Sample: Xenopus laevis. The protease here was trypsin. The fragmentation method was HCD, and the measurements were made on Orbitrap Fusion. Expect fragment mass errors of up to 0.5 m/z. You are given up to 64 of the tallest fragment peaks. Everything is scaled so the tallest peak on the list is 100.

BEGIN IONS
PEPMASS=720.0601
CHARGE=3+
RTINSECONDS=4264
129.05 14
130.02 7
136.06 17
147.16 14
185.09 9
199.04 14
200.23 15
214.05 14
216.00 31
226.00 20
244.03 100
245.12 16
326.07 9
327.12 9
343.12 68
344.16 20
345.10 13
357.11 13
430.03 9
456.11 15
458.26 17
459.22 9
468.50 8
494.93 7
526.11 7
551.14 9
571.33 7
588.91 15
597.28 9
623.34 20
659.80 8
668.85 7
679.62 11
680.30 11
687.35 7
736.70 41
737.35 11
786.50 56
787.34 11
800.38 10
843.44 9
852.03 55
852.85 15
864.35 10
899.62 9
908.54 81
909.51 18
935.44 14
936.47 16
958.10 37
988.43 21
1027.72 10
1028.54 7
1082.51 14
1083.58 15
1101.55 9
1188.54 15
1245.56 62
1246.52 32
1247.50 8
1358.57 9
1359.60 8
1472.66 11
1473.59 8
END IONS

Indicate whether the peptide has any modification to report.
Modifications to report: none.

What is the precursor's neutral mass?
First m/z − 1.00728, then × 3: 2157.158 Da.

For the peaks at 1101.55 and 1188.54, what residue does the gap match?
Subtraction gives 86.99, which matches the residue mass of serine (S) (87.03).

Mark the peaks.
| m/z | ion |
|---|---|
| 800.38 | y8 |
| 988.43 | y10 +ST |
| 494.93 | y10 2+ |
| 1101.55 | y11 +L |
| 551.14 | y11 2+ |
| 1188.54 | y12 +S |
| 1245.56 | y13 +G |
| 623.34 | y13 2+ |
| 786.50 | y16 2+ +VNI |
| 852.03 | y17 2+ +M |
| 908.54 | y18 2+ +L |
| 958.10 | y19 2+ +V |
| 244.03 | b2 +NE |
| 343.12 | b3 +V |
| 456.11 | b4 +L |
| 864.35 | b17 2+ |
| 129.05 | y1-H2O |
| 899.62 | y18-H2O 2+ |
| 226.00 | b2-H2O |
| 326.07 | b3-NH3 |
| 216.00 | a2 |
| 679.62 | b13 2+ or y14 2+ |
| 736.70 | b15 2+ or y15 2+ |
| 1358.57 | b13 or y14 |
| 1472.66 | y15 or b15 |
| 1246.52 | y13 13C |

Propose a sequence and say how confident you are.
NEVLMVNIGSLSTGGRVNAVK
P(correct): 0.99

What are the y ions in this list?
y8, y10, y11, y12, y13, y16, y17, y18 and y19.

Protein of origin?
protein-synthesizing GTPase (eif2s3.S, Q7ZY57), residues 401 to 421; number of other genes with the same peptide: 1.

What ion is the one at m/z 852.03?
What appears at m/z 852.03 is y17 2+, namely the last 17 residues (MVNIGSLSTGGRVNAVK), charge 2+.